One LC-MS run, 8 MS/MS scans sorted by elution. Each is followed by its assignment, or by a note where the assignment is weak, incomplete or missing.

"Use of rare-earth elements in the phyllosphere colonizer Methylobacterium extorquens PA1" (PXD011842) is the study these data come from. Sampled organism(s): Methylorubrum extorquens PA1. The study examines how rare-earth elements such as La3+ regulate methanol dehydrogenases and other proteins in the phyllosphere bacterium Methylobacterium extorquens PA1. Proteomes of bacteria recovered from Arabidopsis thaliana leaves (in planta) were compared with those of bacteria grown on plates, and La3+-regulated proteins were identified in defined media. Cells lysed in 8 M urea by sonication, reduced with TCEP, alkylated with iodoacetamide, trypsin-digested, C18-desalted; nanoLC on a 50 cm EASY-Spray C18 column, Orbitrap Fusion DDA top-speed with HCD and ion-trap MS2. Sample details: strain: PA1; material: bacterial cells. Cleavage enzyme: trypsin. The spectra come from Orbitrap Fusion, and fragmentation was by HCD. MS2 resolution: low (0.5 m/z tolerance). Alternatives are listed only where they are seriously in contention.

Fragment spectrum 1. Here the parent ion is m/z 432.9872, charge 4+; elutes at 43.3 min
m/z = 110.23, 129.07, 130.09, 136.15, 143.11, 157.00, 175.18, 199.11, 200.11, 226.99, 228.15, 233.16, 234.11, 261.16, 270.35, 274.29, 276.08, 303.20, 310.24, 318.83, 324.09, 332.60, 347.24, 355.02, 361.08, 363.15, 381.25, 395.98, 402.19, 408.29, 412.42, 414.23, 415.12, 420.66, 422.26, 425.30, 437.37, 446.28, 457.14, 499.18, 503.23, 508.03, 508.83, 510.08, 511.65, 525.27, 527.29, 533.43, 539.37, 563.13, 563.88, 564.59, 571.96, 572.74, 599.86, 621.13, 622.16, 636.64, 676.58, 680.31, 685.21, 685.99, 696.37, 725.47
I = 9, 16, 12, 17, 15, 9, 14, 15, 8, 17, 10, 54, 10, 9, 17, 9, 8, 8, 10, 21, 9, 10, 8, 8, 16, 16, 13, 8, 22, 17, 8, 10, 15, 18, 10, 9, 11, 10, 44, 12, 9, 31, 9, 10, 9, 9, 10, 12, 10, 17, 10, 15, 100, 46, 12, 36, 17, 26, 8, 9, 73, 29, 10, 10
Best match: [Carbamyl]-LVRDHGLGLADHVQR
How sure: moderate, 80%
Competing matches: none found
What each peak is: 175.18 -> y1; 303.20 -> y2; 402.19 -> y3; 539.37 -> y4; 725.47 -> y6; 533.43 -> y10^2; 157.00 -> b1; 527.29 -> b4; 446.28 -> b8^2; 110.23 -> imm H

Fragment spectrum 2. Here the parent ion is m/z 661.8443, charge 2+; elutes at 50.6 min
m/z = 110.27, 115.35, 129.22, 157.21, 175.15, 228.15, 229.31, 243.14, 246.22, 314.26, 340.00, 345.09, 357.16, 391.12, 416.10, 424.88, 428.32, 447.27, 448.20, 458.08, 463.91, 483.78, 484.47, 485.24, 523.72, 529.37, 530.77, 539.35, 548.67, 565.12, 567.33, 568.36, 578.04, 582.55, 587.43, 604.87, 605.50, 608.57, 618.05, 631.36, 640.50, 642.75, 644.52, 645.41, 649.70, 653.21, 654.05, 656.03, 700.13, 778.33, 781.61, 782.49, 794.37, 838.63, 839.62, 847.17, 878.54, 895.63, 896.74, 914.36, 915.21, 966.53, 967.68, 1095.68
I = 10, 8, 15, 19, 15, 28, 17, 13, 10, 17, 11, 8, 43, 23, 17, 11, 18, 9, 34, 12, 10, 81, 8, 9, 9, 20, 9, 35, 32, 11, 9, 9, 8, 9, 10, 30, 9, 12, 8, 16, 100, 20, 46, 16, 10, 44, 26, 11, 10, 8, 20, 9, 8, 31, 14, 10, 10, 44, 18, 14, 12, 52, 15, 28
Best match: [Carbamyl]-ALEAGGHDLAVAR
How sure: strong, 90%
Competing matches: none found
Chemical formula: C55H91N19O19
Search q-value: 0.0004
Residues whose order the peaks leave open: L9-A10
What each peak is: 175.15 -> y1; 246.22 -> y2; 345.09 -> y3; 529.37 -> y5; 644.52 -> y6; 781.61 -> y7; 838.63 -> y8; 895.63 -> y9; 448.20 -> y9^2; 966.53 -> y10; 483.78 -> y10^2; 1095.68 -> y11; 548.67 -> y11^2; 604.87 -> y12^2; 228.15 -> b2; 357.16 -> b3; 428.32 -> b4; 485.24 -> b5; 794.37 -> b8; 157.21 -> y1-H2O; 878.54 -> y9-NH3; 539.35 -> b11^2 or y11-H2O^2; 653.21 -> precursor-H2O^2; 110.27 -> imm H; 645.41 -> y6+i; 782.49 -> y7+i; 839.62 -> y8+i; 896.74 -> y9+i; 967.68 -> y10+i

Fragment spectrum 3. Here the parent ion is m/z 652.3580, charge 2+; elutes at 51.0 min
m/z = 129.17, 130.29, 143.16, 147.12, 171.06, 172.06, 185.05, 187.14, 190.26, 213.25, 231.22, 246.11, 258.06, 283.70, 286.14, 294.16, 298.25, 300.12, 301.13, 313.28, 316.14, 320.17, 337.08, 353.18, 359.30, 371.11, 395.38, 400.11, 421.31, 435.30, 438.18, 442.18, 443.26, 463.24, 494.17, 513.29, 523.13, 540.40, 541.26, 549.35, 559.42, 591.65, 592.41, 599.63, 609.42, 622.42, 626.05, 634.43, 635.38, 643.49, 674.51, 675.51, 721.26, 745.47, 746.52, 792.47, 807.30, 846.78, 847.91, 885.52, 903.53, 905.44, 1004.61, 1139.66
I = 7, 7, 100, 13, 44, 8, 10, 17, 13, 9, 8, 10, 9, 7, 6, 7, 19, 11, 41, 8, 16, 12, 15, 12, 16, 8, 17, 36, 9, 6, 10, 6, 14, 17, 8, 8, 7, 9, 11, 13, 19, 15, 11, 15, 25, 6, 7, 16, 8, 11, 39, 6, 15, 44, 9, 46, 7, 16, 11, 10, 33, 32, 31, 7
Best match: GIETGTAN[Deamidated]SILVK
How sure: very strong, 98%
Competing matches: none found
Chemical formula: C56H98N14O21
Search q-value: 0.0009
Residues whose order the peaks leave open: G1-I2, G5-T6, S9-I10
What each peak is: 147.12 -> y1; 246.11 -> y2; 359.30 -> y3; 559.42 -> y5; 674.51 -> y6; 745.47 -> y7; 903.53 -> y9; 1004.61 -> y10; 171.06 -> b2; 300.12 -> b3; 129.17 -> y1-H2O; 885.52 -> y9-H2O; 541.26 -> b6-H2O; 1139.66 -> b12-H2O; 143.16 -> a2; 643.49 -> precursor-H2O^2; 675.51 -> y6+i; 746.52 -> y7+i

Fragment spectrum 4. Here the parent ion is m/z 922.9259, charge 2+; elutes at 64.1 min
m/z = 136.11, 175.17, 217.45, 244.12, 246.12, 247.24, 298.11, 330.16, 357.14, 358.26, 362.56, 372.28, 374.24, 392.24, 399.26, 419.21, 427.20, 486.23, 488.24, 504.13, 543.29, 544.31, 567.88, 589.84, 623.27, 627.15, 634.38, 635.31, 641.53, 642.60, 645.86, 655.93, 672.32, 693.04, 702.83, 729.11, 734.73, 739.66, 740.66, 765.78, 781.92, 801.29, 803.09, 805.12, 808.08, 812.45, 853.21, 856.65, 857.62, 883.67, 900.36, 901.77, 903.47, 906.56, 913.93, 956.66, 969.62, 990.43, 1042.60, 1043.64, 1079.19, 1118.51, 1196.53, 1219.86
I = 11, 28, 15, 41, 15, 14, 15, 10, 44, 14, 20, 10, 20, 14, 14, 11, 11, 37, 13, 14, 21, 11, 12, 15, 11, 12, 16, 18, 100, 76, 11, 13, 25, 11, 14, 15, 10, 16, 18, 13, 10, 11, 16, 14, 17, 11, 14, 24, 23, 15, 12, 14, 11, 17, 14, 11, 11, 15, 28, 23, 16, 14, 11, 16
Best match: [Carbamyl]-AEIEGEMGESQPGLQAR
How sure: strong, 90%
Competing matches: none found
Chemical formula: C74H121N23O30S
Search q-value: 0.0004
Residues whose order the peaks leave open: A1-E2, G8-Q11, G13-L14
What each peak is: 175.17 -> y1; 246.12 -> y2; 374.24 -> y3; 544.31 -> y5; 641.53 -> y6; 1042.60 -> y10; 244.12 -> b2; 357.14 -> b3; 486.23 -> b4; 543.29 -> b5; 672.32 -> b6; 913.93 -> precursor-H2O^2; 358.26 -> b3+i; 1043.64 -> y10+i

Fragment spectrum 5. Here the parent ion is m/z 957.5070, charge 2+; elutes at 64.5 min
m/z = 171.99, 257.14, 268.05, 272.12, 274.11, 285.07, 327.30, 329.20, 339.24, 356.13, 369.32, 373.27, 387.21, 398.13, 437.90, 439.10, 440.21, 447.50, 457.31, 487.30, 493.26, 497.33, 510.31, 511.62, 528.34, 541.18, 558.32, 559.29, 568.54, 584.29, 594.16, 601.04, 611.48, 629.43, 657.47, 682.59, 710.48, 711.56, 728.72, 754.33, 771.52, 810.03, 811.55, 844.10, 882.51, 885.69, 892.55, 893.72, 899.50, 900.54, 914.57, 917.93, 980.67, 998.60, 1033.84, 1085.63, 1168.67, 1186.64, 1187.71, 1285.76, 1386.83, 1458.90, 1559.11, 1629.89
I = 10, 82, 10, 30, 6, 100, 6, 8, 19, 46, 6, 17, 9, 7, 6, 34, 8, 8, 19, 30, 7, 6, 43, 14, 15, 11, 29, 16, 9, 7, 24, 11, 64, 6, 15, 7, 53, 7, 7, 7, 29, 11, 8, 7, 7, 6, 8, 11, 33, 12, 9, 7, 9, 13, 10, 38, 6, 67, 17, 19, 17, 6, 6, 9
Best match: [Carbamidomethyl]-NLATATVTSVQNVANTPR
How sure: moderate, 70%
Competing matches: none found
What each peak is: 272.12 -> y2; 373.27 -> y3; 487.30 -> y4; 558.32 -> y5; 657.47 -> y6; 771.52 -> y7; 899.50 -> y8; 998.60 -> y9; 1085.63 -> y10; 1186.64 -> y11; 594.16 -> y11^2; 1285.76 -> y12; 1386.83 -> y13; 1629.89 -> y16; 171.99 -> b1; 285.07 -> b2; 356.13 -> b3; 457.31 -> b4; 528.34 -> b5; 629.43 -> b6; 754.33 -> y7-NH3; 882.51 -> y8-NH3; 980.67 -> y9-H2O; 1168.67 -> y11-H2O; 268.05 -> b2-NH3; 339.24 -> b3-NH3; 510.31 -> b5-H2O; 611.48 -> b6-H2O; 710.48 -> b7-H2O; 811.55 -> b8-H2O; 257.14 -> a2; 900.54 -> y8+i; 1187.71 -> y11+i

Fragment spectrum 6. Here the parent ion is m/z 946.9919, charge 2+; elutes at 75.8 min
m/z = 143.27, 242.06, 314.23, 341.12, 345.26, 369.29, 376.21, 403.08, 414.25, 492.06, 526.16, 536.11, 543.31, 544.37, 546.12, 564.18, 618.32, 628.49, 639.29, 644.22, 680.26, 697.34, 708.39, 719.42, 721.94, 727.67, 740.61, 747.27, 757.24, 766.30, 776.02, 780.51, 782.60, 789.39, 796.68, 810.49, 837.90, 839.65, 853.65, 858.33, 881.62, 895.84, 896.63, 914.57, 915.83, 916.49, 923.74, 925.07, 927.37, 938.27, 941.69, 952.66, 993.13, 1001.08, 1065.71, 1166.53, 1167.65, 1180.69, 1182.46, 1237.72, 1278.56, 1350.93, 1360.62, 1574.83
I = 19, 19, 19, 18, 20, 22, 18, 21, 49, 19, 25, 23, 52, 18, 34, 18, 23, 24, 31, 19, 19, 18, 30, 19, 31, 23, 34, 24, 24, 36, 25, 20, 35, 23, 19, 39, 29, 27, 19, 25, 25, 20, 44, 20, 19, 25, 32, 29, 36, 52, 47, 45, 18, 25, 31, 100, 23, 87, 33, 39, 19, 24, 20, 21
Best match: [Carbamidomethyl]-LGDAELATLADKFTQSR
How sure: weak, 45%
Competing matches: none found
What each peak is: 766.30 -> y6; 881.62 -> y7; 952.66 -> y8; 1065.71 -> y9; 1166.53 -> y10; 1237.72 -> y11; 1350.93 -> y12; 740.61 -> y13^2; 776.02 -> y14^2; 414.25 -> b4; 543.31 -> b5; 727.67 -> b7; 941.69 -> b9; 810.49 -> b8-H2O; 143.27 -> a1; 628.49 -> a6 or b12^2; 938.27 -> precursor-H2O^2; 544.37 -> b5+i; 1167.65 -> y10+i

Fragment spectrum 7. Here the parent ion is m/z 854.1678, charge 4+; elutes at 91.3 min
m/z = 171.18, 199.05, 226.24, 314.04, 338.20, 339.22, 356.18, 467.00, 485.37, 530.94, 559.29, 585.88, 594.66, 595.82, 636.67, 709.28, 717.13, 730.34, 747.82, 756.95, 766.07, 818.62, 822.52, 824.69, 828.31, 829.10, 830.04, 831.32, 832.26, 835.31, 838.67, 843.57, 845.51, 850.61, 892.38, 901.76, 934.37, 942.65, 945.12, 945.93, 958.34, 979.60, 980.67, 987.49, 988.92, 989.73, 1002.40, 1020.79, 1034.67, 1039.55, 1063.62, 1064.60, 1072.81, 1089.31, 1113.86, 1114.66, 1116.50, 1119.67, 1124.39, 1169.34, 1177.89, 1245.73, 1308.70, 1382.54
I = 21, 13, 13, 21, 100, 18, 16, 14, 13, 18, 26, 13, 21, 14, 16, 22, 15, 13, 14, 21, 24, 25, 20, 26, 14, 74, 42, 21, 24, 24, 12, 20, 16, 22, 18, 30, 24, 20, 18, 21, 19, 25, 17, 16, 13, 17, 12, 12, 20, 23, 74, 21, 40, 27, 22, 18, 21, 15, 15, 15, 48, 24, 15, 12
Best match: TPN[Deamidated]GENPLVHGATPILGVDVWEHSYYIDYR
How sure: moderate, 75%
Competing matches: TPNGEN[Deamidated]PLVHGATPILGVDVWEHSYYIDYR (very weak, 5%)
What each peak is for the leading candidate: 338.20 -> y2; 892.38 -> y6; 979.60 -> y7; 1116.50 -> y8; 1245.73 -> y9; 766.07 -> y11^2; 958.34 -> y15^2; 709.28 -> y17^3; 1113.86 -> y18^2; 1177.89 -> y20^2; 831.32 -> y21^3; 1072.81 -> y28^3; 199.05 -> b2; 314.04 -> b3; 530.94 -> b10^2; 942.65 -> b19^2; 171.18 -> a2; 901.76 -> y14^2 or y23^3; 934.37 -> y24^3 or b19-NH3^2; 980.67 -> y7+i

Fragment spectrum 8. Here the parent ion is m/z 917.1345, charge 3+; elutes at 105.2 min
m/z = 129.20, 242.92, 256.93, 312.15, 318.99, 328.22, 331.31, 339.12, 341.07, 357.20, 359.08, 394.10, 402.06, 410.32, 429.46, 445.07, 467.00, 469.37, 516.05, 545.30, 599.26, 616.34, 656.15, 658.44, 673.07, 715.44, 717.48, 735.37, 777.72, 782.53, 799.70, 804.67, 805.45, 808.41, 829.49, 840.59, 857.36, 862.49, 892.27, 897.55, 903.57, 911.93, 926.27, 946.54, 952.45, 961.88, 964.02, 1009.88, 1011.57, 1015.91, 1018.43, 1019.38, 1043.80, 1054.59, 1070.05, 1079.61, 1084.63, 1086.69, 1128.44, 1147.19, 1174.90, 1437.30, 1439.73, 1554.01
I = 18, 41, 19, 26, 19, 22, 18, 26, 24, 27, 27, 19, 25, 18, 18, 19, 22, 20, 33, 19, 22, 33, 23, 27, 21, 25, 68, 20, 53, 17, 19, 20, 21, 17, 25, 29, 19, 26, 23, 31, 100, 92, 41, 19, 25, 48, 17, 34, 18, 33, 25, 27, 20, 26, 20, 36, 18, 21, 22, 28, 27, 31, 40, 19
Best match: K[Carbamyl]DDLEALAQGLLEYETLSGDEIRK
How sure: very weak, 25%
Competing matches: [Carbamyl]-KDDLEALAQGLLEYETLSGDEIRK (very weak, 5%)
What each peak is for the leading candidate: 545.30 -> y4; 717.48 -> y6; 804.67 -> y7; 926.27 -> y16^2; 961.88 -> y17^2; 1174.90 -> y21^2; 402.06 -> b3; 715.44 -> b6; 1084.63 -> b10; 599.26 -> b11^2; 129.20 -> y1-H2O; 616.34 -> a5; 656.15 -> b12^2 or y11^2; 1018.43 -> y9 or y18^2; 1439.73 -> y12 or b13